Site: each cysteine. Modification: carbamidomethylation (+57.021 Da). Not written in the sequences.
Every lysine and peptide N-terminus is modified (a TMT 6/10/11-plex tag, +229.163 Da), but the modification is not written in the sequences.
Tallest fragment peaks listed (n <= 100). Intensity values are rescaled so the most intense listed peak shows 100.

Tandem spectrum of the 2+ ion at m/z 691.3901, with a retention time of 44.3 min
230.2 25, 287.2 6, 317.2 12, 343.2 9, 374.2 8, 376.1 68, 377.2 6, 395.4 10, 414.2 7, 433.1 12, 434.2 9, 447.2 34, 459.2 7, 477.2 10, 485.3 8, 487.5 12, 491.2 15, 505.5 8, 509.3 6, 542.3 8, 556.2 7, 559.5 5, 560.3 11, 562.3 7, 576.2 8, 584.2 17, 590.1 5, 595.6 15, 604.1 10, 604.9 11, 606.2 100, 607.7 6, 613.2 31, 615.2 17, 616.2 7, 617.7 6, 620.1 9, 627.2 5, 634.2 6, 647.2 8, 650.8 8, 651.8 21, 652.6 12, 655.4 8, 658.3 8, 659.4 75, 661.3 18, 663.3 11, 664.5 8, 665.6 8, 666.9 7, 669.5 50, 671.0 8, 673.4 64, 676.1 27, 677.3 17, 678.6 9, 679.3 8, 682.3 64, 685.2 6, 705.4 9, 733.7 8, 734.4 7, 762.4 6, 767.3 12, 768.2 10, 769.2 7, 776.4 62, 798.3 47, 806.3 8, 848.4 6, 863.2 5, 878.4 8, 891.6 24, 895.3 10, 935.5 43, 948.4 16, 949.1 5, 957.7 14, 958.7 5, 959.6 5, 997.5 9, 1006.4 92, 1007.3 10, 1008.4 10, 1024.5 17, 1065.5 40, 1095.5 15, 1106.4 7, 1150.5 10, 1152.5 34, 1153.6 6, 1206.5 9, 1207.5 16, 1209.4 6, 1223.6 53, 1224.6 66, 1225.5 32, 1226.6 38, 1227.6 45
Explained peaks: {"y1 +K": 376.1, "y2 +A": 447.2, "y3 +E": 576.2, "y5 +VT": 776.4, "y6 +D": 891.6, "y7 +G": 948.4, "y8 +F": 1095.5, "b1 +G": 287.2, "b3 +FG": 491.2, "b4 +D": 606.2, "b5 +V": 705.4, "b6 +T": 806.3, "b7 +E": 935.5, "b8 +A": 1006.4, "p-H2O++": 682.3, "y1 isotope": 377.2, "b8 isotope": 1007.3}
Peptide: GFGDVTEAK
Confidence: confident
Modified residues: only the fixed ones
Calculated monoisotopic mass: 1380.7655 Da
Intensity explained: 31%
Backbone bonds with an ion: 8 of 8
From protein: Ubiquitin associated protein 2-like (UBAP2L, A0A0B8RVE3)
Protein's organism: Sus scrofa
Neutral mass: 1380.766 Da

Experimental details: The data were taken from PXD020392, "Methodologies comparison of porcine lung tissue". Taxon: Sus scrofa domesticus. Conditions of this sample: material: lung tissue; tmt mix: control and hydrogen sulfide inhalation lung samples; fraction: fraction 4. Proteins were proteolysed with trypsin. Acquisition details: instrument Orbitrap Fusion Lumos, fragmentation CID. MS2 resolution: low (0.5 m/z tolerance).